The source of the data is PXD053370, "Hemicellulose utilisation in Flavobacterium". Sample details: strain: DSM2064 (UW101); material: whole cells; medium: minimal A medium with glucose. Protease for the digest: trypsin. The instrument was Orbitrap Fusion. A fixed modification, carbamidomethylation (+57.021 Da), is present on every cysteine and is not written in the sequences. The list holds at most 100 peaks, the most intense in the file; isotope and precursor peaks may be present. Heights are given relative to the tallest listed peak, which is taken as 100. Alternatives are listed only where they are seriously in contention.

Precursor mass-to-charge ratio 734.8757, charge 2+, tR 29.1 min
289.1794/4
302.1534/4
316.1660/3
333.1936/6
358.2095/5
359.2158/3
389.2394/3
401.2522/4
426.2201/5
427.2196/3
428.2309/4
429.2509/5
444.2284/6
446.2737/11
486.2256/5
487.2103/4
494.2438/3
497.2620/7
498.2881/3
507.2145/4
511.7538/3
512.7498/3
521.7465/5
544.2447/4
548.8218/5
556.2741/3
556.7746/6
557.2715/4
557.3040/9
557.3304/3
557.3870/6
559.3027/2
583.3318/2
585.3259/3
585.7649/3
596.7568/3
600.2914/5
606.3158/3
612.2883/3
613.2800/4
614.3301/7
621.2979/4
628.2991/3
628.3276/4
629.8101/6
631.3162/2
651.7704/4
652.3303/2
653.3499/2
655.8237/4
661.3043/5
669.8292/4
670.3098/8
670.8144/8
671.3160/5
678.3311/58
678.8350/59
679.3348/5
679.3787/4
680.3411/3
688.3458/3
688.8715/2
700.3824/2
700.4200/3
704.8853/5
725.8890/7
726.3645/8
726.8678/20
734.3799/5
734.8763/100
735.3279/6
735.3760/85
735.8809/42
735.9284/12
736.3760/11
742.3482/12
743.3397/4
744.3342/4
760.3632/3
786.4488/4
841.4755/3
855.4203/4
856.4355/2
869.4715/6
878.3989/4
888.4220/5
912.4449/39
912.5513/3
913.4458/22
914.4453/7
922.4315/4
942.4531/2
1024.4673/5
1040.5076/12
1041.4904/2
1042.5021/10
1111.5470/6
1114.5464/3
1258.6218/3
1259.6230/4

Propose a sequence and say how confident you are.
LPFAQGLNMAHNR
Estimated confidence: 99%

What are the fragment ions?
  734.88 precursor²⁺
  735.38 precursor²⁺ M+1
  678.84 y12²⁺ M+1
  678.33 y12²⁺
  735.88 precursor²⁺ M+2
  912.44 y8
  913.45 y8 M+1
  742.35 y6
  1040.51 y9
  736.38 precursor²⁺ M+3
  557.30 b5
  726.36 precursor-NH3²⁺
  497.26 y4
  914.45 y8 M+2
  614.33 b6
  629.81 y11²⁺
  1111.55 y10
  429.25 b4
  358.21 b3
  426.22 y3
  679.33 y12²⁺ M+2
  1259.62 y11 M+1
  401.25 a4
  621.30 y11-NH3²⁺
  855.42 y7
  669.83 y12-NH3²⁺
  556.27 y10²⁺
  628.30 y5
  316.17 int PFA
  1258.62 y11

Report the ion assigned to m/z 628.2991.
The peak at m/z 628.2991 is y5: the last 5 residues (MAHNR), charge 1+.

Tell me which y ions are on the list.
y3, y4, y5, y6, y7, y8, y9, y10, y11 and y12.